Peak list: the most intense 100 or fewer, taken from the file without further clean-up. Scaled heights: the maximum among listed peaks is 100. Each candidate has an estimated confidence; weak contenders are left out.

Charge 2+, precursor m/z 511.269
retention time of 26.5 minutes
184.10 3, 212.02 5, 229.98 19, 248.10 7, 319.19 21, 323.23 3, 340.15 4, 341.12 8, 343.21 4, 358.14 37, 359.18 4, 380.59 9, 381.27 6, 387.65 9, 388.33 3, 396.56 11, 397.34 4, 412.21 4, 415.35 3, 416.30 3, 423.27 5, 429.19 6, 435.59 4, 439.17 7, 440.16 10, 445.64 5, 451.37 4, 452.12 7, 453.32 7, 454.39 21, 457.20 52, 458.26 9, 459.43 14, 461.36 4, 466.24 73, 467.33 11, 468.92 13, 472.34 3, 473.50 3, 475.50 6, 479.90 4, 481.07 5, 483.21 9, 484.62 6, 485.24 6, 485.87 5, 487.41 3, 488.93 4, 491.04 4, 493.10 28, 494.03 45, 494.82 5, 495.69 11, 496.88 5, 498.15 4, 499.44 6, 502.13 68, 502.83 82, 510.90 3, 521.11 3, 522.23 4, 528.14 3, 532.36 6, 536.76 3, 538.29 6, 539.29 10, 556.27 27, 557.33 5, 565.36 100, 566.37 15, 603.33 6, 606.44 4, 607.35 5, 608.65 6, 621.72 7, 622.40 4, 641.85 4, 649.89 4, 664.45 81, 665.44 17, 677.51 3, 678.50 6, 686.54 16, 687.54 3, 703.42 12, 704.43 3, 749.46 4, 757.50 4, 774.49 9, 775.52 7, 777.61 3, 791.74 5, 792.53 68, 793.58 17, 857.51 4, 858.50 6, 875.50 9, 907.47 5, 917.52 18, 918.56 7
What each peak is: 248.10 -> y2+, 319.19 -> y3+, 466.24 -> y4+, 565.36 -> y5+, 664.45 -> y6+, 792.53 -> y7+, 907.47 -> y8+, 454.39 -> y8++, 229.98 -> b2+, 358.14 -> b3+, 457.20 -> b4+, 556.27 -> b5+, 703.42 -> b6+, 875.50 -> b8+, 212.02 -> b2-H2O+, 340.15 -> b3-H2O+, 341.12 -> b3-NH3+, 439.17 -> b4-H2O+, 440.16 -> b4-NH3+, 538.29 -> b5-H2O+, 539.29 -> b5-NH3+, 857.51 -> b8-H2O+, 858.50 -> b8-NH3+, 774.49 -> y7-H2O+ or b7+, 502.13 -> p-H2O++, 359.18 -> b3+ iso1, 458.26 -> b4+ iso1, 467.33 -> y4+ iso1, 557.33 -> b5+ iso1, 566.37 -> y5+ iso1, 665.44 -> y6+ iso1, 704.43 -> b6+ iso1, 793.58 -> y7+ iso1
Best candidate: NDQVVFATK (high)
Bond coverage: 8 of 8
Observed mass: 1020.523 Da
Residues the ladder does not order: none

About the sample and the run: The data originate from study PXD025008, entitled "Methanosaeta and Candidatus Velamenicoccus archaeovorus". Conditions of this sample: run type: fraction series; organism: Methanosaeta and Candidatus Velamenicoccus archaeovorus (enrichment culture); material: cells; medium: methanogenic medium with limonene as carbon source; extract: 10 000 S pellet (10kS cells); fraction: gel slice 01. Proteolytic enzyme: trypsin. MS2 spectra: CID, acquired on LTQ Orbitrap Velos. Fragments were measured at unit resolution, so match them within 0.5 m/z.